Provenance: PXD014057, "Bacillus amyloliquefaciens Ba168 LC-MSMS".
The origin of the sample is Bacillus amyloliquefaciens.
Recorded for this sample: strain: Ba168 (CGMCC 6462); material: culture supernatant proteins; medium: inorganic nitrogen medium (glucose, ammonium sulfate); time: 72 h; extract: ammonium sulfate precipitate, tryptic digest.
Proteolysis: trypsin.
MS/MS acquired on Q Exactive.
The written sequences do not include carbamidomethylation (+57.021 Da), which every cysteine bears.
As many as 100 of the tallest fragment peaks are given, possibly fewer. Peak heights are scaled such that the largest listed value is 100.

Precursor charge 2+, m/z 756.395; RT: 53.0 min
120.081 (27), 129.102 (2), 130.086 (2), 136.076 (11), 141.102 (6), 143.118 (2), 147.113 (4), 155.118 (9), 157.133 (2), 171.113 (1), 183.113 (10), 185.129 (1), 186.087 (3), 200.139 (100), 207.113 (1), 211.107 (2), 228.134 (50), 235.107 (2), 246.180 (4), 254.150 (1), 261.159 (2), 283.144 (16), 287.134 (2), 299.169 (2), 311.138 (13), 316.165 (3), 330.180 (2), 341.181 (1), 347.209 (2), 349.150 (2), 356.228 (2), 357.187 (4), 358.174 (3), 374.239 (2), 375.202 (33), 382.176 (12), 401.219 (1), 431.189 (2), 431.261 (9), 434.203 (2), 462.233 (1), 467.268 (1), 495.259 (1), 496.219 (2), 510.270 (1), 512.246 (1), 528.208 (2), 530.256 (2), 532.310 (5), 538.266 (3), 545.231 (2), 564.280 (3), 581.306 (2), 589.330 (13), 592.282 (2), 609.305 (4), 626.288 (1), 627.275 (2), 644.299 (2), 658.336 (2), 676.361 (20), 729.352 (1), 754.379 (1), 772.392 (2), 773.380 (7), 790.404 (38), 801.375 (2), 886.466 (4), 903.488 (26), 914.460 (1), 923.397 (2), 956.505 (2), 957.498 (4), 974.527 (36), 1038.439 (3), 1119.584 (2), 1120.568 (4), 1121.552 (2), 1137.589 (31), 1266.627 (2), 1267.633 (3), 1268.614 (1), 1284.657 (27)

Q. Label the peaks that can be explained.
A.
147.113,y1 +K
246.180,y2 +V
374.239,y3 +Q
431.261,y4 +G
532.310,y5 +T
589.330,y6 +G
676.361,y7 +S
790.404,y8 +N
903.488,y9 +I
974.527,y10 +A
1137.589,y11 +Y
1284.657,y12 +F
228.134,b2 +NI
375.202,b3 +F
538.266,b4 +Y
609.305,b5 +A
129.102,y1-H2O
130.086,y1-NH3
356.228,y3-H2O
772.392,y8-H2O
773.380,y8-NH3
886.466,y9-NH3
957.498,y10-NH3
1119.584,y11-H2O
1120.568,y11-NH3
1267.633,y12-NH3
211.107,b2-NH3
358.174,b3-NH3
592.282,b5-NH3
200.139,a2
347.209,a3
510.270,a4
581.306,a5
157.133,int(AI-CO)
185.129,int(AI)
186.087,int(GQ)
207.113,int(YA-CO)
235.107,int(YA)
261.159,int(IF)
283.144,int(FY-CO)
287.134,int(TGQ)
299.169,int(AIN)
311.138,int(FY)
382.176,int(FYA)
462.233,int(YAIN)
495.259,int(IFYA)
120.081,imm(F)
136.076,imm(Y)

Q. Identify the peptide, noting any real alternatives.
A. NIFYAINSGTGQVK
Est. probability: 99%